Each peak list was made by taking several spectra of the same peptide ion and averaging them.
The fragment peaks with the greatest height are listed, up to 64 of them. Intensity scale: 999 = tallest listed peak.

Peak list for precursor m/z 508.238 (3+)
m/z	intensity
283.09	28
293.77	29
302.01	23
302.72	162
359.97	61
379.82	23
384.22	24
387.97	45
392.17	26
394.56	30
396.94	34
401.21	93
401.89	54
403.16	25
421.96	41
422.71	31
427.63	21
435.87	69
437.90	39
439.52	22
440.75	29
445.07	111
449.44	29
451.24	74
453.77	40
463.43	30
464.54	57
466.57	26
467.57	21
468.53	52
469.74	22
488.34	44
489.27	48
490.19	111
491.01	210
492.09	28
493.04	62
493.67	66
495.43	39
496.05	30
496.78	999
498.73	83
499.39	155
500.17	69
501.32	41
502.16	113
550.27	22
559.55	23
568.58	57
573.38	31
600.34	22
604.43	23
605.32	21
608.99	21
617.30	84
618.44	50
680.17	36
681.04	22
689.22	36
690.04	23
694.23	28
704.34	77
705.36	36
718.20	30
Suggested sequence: HIHTDNTSNNNQK
ID confidence: 98%
Mods: none; Elemental formula: C60H95N23O24; Monoisotopic mass: 1521.6920 Da; Bond coverage: 4 of 12; Stretches of unproven order: H1-T4, N6-T7, N9-K13
Ion assignments: {"y5": 617.30, "y6 +S": 704.34, "b4": 489.27, "b5(2+) +D": 302.72, "b7-H2O(2+)": 401.21, "b8-H2O(2+) or b8-NH3(2+)": 445.07, "y6 isotope": 705.36}

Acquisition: Sample species: Plasmodium falciparum. The fragmentation method was CID. Fragments were measured at unit resolution, so match them within 0.5 m/z.